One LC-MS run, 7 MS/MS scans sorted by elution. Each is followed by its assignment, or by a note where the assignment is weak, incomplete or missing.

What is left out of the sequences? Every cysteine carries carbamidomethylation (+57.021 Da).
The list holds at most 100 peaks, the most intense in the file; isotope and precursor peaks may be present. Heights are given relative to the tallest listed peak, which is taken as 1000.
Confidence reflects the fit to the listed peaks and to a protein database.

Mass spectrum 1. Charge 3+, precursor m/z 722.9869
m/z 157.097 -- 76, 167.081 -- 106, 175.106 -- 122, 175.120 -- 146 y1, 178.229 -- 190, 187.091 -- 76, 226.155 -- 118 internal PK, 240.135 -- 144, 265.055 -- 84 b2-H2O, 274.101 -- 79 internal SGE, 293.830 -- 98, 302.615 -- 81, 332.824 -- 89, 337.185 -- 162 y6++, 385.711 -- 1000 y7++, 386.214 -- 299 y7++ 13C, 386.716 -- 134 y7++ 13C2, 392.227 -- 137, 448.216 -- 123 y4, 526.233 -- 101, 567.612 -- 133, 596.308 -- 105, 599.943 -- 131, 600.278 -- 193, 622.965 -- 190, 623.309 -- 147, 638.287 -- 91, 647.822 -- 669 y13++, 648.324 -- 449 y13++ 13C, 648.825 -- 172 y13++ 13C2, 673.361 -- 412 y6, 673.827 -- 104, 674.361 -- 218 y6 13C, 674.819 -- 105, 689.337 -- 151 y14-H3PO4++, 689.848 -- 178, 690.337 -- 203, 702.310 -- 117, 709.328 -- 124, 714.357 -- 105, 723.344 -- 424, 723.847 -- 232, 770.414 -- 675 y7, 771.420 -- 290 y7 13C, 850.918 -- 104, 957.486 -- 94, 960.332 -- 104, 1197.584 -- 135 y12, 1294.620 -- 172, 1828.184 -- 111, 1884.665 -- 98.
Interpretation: TT(ph)PSPKT(ph)PPGSGEPPKSGER
P(correct): 0.40
Other possibilities: TTPS(ph)PKT(ph)PPGSGEPPKSGER, probability 0.30; T(ph)TPSPKT(ph)PPGSGEPPKSGER, probability 0.10; TT(ph)PS(ph)PKTPPGSGEPPKSGER, probability 0.05; other, probability 0.15
The site of the modification is ambiguous.

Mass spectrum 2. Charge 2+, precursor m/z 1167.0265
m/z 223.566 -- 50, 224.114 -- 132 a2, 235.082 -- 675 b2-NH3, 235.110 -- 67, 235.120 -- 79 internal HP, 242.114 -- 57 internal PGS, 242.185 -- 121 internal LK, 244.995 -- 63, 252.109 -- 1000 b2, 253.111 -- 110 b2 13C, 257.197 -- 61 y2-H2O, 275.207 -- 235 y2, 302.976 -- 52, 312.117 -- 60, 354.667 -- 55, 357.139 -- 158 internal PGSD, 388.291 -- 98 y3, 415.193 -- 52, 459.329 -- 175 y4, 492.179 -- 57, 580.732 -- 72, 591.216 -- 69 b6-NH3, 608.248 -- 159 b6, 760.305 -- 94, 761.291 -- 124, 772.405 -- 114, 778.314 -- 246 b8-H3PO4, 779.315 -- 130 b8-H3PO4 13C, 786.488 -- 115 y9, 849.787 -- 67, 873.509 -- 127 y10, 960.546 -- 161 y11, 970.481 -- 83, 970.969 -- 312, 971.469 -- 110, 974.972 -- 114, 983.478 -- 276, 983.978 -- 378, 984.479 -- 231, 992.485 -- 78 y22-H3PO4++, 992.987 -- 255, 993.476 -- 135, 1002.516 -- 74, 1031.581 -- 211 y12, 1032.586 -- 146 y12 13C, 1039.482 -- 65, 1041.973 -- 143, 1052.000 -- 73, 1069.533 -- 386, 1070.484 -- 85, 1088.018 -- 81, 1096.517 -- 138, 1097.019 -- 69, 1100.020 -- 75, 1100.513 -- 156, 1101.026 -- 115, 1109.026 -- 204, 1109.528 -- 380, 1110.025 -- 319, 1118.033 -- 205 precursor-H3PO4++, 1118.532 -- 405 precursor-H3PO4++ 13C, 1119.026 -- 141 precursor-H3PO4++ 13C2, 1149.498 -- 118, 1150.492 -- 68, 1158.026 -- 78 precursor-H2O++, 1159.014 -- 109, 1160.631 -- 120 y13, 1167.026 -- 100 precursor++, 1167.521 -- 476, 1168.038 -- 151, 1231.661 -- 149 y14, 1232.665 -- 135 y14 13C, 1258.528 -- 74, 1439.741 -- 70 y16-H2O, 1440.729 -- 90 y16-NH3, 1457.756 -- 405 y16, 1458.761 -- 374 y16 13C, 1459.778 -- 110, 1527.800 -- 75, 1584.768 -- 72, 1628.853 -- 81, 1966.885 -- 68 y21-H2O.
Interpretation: NHPGSDTS(ph)PEAEASSGGGGVALKK
P(correct): 0.95
Modifications: phosphorylation on S8
Matched intensity: 51%
Stretches of unproven order: N1-H2, P3-D6, T7-S8, P9-E10, G16-V20

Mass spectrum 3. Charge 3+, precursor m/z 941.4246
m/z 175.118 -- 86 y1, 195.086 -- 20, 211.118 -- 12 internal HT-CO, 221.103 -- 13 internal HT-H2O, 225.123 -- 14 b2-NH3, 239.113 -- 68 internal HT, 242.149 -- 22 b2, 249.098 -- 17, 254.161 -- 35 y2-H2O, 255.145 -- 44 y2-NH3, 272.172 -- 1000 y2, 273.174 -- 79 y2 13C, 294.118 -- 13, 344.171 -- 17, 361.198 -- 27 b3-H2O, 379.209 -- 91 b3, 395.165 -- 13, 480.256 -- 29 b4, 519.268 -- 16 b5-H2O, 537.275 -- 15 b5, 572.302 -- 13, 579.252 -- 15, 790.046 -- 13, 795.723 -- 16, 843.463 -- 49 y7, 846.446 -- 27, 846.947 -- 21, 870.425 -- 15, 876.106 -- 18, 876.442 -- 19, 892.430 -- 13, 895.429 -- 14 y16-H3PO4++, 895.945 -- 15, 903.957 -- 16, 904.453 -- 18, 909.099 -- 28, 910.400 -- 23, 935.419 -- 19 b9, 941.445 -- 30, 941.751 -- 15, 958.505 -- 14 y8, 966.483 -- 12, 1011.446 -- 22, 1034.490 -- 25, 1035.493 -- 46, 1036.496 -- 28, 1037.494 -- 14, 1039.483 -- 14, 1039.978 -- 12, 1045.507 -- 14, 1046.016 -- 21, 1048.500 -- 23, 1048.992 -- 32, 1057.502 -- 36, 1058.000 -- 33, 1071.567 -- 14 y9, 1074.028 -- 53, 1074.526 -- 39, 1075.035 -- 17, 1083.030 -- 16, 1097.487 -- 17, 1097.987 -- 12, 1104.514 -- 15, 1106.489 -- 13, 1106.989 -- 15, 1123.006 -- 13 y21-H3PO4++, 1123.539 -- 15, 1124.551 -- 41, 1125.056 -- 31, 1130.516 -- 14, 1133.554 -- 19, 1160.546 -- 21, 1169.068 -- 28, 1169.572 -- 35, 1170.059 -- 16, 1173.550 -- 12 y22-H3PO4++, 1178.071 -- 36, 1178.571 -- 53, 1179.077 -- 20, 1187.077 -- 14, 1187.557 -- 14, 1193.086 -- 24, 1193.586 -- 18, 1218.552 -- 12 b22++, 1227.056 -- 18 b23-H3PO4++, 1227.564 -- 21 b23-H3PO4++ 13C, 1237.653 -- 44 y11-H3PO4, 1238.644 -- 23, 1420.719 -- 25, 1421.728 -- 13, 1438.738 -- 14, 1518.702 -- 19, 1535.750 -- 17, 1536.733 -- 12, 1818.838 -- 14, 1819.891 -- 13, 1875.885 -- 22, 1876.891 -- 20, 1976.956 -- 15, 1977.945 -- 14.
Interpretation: LQHTGPADDGATRS(ph)PS(ph)IDSIQKDPR
P(correct): 0.85
Other possibilities: LQHTGPADDGAT(ph)RSPS(ph)IDSIQKDPR, probability 0.10
The site of the modification is ambiguous.
Modifications: phosphorylation on S14 and phosphorylation on S16
Matched intensity: 54%
Stretches of unproven order: L1-Q2, P6-D9, G10-S16, S19-K22

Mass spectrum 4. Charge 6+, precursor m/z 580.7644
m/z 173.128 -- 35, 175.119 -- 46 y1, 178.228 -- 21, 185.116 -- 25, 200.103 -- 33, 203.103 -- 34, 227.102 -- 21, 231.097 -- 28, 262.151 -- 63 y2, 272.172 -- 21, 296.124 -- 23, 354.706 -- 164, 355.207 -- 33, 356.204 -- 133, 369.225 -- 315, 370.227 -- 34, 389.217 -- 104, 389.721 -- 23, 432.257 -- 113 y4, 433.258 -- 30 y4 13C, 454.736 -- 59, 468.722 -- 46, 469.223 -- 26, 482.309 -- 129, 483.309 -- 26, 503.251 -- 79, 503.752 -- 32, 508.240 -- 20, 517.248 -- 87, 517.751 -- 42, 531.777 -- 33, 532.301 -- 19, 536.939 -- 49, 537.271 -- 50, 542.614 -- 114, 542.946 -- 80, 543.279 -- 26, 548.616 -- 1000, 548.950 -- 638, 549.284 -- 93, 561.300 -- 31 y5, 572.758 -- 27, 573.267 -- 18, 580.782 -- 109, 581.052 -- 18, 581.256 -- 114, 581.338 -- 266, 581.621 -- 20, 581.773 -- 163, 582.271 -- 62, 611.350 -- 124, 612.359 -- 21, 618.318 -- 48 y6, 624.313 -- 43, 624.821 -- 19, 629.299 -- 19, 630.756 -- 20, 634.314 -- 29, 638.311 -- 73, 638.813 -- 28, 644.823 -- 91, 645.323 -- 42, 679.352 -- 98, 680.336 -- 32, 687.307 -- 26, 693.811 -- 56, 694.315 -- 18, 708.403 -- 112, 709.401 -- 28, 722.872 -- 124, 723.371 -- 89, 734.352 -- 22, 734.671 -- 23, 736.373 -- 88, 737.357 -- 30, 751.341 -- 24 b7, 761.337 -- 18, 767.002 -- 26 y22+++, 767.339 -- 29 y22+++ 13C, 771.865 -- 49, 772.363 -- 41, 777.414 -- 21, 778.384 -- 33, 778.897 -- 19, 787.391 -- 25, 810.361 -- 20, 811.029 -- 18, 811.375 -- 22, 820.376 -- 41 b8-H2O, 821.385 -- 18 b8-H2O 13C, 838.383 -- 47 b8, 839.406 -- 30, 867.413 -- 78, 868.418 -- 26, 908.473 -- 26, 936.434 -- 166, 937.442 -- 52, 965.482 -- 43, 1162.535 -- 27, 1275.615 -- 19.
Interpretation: APHWTSASLTEAAAHPHS(ph)PEM(ox)KDQGGAGEGLSR
P(correct): 0.85
Other possibilities: APHWTSASLT(ph)EAAAHPHSPEM(ox)KDQGGAGEGLSR, probability 0.05
The site of the modification is ambiguous.
Modifications: phosphorylation on S18 and oxidation on M21
Matched intensity: 7%
Stretches of unproven order: A1-A7, L9-E11, A12-A27, G30-L31

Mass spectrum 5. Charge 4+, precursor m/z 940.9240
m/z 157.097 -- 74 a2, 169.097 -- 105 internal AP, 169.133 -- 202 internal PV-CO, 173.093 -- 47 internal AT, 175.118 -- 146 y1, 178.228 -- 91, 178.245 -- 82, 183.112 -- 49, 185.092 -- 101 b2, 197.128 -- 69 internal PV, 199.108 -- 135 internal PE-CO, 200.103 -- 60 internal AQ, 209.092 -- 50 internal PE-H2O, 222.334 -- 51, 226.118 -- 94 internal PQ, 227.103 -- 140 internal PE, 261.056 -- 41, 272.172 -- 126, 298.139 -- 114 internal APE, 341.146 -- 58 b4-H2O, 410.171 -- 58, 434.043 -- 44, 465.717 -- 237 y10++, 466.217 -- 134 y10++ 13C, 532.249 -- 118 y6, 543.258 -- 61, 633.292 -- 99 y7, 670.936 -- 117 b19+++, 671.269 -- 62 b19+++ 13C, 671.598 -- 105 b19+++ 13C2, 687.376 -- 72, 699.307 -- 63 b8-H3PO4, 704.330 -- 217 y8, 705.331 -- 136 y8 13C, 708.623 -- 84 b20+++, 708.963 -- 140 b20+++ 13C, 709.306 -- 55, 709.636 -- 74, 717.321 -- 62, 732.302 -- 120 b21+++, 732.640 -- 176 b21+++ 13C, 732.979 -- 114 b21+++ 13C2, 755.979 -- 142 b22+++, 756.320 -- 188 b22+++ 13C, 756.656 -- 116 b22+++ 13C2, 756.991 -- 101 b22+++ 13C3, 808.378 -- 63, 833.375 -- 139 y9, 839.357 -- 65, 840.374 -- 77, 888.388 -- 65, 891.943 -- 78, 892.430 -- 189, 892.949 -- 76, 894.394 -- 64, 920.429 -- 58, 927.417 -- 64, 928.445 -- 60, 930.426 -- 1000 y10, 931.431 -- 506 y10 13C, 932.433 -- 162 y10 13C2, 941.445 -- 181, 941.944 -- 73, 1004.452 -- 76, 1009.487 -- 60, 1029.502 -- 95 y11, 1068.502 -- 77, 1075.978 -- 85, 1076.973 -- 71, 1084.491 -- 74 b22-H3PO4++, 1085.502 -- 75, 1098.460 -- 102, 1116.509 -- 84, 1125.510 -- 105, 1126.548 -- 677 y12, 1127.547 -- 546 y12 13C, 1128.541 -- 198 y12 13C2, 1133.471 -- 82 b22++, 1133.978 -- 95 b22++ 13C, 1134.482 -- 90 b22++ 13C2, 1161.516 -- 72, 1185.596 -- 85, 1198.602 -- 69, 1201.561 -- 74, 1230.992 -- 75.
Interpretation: SPSSS(ph)PSSSAPEPQHSEHNLAAVAQAPVPEATGGAGDR
P(correct): 0.20
Other possibilities: SPSSSPSSS(ph)APEPQHSEHNLAAVAQAPVPEATGGAGDR, probability 0.10; SPSSSPS(ph)SSAPEPQHSEHNLAAVAQAPVPEATGGAGDR, probability 0.10; SPS(ph)SSPSSSAPEPQHSEHNLAAVAQAPVPEATGGAGDR, probability 0.10; other, probability 0.50
The site of the modification is ambiguous.

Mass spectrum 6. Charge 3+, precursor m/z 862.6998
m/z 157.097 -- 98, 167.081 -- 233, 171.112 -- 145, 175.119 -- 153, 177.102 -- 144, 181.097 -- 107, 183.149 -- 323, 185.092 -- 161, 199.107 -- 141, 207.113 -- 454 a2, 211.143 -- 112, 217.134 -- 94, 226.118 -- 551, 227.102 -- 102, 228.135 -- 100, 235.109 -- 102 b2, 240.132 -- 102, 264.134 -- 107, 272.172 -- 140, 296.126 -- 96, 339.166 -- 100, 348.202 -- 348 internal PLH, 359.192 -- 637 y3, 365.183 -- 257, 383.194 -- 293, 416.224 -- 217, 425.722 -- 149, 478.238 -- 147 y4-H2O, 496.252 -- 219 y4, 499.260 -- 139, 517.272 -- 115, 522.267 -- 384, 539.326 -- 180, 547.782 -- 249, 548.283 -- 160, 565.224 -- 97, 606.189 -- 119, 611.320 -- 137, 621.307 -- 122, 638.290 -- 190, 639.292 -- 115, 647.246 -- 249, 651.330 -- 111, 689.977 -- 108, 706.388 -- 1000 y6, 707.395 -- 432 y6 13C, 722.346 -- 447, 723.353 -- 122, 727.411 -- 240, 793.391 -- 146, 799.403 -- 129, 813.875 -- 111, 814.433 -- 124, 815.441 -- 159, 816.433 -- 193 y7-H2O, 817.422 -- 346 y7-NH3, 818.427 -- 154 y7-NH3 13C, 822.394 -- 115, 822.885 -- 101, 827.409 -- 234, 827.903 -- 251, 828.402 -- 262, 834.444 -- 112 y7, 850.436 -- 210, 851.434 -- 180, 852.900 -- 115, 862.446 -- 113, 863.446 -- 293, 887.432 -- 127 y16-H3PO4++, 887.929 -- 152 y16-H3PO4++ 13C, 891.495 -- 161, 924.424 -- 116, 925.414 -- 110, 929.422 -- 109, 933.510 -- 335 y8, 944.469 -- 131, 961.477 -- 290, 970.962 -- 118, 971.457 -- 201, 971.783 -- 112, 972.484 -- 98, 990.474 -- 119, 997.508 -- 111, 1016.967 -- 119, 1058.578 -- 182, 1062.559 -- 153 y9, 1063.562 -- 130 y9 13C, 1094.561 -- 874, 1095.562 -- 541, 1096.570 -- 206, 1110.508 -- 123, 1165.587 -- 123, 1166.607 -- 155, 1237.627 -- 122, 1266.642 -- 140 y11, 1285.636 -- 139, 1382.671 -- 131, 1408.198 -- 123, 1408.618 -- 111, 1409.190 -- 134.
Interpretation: YAPTTT(ph)PS(ph)PEDGFEVQPLHPDK
P(correct): 0.60
Other possibilities: YAPT(ph)TTPS(ph)PEDGFEVQPLHPDK, probability 0.15; YAPTT(ph)TPS(ph)PEDGFEVQPLHPDK, probability 0.15; other, probability 0.10
The site of the modification is ambiguous.

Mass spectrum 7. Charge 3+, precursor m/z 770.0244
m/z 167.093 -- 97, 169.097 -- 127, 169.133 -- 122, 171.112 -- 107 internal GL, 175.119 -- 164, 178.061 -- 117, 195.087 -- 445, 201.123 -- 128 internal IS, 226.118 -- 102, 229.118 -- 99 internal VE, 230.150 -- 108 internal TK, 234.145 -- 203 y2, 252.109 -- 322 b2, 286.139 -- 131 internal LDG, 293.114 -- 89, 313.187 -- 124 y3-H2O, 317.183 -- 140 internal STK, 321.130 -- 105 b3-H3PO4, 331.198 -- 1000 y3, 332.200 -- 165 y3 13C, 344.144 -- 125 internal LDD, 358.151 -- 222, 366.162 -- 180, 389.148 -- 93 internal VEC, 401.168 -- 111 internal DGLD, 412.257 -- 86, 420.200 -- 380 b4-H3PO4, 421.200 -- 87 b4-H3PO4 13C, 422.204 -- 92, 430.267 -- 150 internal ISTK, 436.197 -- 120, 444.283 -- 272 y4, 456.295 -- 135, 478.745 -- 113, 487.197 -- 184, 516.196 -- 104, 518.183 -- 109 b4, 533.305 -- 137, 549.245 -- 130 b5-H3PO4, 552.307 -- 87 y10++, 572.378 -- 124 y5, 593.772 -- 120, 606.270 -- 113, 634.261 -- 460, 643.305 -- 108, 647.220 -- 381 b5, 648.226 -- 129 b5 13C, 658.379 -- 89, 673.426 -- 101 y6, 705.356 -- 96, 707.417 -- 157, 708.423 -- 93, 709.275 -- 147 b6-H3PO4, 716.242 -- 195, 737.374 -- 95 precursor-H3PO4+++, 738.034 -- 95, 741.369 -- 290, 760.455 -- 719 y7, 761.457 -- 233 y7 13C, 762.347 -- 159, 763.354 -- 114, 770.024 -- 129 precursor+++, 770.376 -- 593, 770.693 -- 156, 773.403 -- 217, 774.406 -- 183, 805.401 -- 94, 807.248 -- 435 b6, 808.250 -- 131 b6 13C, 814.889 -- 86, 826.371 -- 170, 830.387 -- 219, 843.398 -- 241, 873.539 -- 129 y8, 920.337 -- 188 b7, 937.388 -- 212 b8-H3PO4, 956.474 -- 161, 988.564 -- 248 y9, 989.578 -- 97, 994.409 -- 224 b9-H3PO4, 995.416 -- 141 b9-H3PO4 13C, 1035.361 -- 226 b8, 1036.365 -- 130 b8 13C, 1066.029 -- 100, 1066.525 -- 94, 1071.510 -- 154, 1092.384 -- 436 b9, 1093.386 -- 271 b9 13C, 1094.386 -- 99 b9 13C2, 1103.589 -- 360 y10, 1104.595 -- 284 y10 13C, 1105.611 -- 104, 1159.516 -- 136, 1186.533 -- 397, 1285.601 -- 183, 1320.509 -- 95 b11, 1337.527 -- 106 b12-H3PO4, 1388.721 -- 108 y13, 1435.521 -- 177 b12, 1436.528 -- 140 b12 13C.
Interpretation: HNS(ph)VECLDGLDDISTKLPSK
P(correct): 0.99
Modifications: phosphorylation on S3
Matched intensity: 56%
Stretches of unproven order: H1-N2, S3-V4, S19-K20

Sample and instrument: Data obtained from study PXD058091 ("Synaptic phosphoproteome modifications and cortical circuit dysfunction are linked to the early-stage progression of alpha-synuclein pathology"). The biological source of the sample is Mus musculus. Mice were injected in the cortex or striatum with mouse alpha-synuclein preformed fibrils (PFFs) or monomeric alpha-synuclein as control to model early synucleinopathy. Phosphoproteomics of sensorimotor cortex homogenates 3 months post-injection compares PFF- versus monomer-injected animals for each injection site. Recorded for this sample: strain: C57; material: sensorimotor cortex homogenate; treatment: alpha-synuclein preformed fibrils; time: 3 months post-injection; extract: phosphopeptide enrichment (PolyMAC). The digestion used trypsin. Instrument = Orbitrap Fusion Lumos; fragmentation = HCD.